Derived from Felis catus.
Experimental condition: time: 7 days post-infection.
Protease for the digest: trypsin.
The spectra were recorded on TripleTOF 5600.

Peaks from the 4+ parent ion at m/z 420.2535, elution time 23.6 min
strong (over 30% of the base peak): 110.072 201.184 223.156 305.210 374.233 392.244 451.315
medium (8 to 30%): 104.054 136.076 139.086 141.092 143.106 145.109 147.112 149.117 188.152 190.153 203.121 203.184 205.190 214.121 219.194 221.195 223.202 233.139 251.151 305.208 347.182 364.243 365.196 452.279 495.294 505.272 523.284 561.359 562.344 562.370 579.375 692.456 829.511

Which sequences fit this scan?
(+304.21)-SMVNLHIQK(+304.21) (prob. 99%)

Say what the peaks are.
451.315 y1, 579.375 y2, 692.456 y3, 829.511 y4, 392.244 b1, 523.284 b2, 561.359 y2-H2O, 562.344 y2-NH3, 505.272 b2-H2O, 364.243 a1, 495.294 a2, 104.054 Imm-M, 110.072 Imm-H, 305.210 intact tag

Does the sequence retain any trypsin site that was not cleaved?
Zero.

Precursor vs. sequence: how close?
Taking 420.2537 as the calculated m/z, the error equals -0.5 ppm.

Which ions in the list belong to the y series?
y1, y2, y3 and y4.